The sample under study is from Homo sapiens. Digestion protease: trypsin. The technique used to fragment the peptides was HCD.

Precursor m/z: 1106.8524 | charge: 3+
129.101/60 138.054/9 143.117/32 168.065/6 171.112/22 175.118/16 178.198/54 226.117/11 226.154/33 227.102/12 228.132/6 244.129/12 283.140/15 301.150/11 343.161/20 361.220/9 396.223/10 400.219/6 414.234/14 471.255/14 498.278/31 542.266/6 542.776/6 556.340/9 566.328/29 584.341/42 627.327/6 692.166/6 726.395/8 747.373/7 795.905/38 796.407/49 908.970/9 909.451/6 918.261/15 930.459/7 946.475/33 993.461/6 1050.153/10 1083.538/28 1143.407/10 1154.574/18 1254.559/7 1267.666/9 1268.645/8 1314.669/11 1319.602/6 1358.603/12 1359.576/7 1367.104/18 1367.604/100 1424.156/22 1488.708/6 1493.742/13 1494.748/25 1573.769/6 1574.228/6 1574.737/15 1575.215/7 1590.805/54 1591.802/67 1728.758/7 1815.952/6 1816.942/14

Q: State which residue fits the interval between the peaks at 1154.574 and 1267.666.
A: The residue matching the gap of 113.092 is leucine or isoleucine (L/I), residue mass 113.084.

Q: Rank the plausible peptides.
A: AVGDKLPECEADDGCPKPPEIAHGYVEHSVR (prob. 99%)

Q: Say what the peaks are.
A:
143.117 → a2
171.112 → b2
175.118 → y1
226.154 → int PK
227.102 → int PE
228.132 → b3
244.129 → int DK
301.150 → int GDK
343.161 → b4
361.220 → y3
400.219 → int VGDK
414.234 → int GDKL
471.255 → b5
498.278 → y4
542.266 → y9^2
566.328 → b6-H2O
584.341 → b6
627.327 → y5
726.395 → y6
747.373 → y13^2
795.905 → y14^2
796.407 → y14^2+i
946.475 → y8
1050.153 → y29^3
1083.538 → y9
1154.574 → y10
1267.666 → y11
1319.602 → y24^2
1359.576 → y25-NH3^2
1488.708 → y27^2
1493.742 → y13
1573.769 → y14-NH3
1574.737 → y29^2
1590.805 → y14
1591.802 → y14+i
1728.758 → b17
1815.952 → y16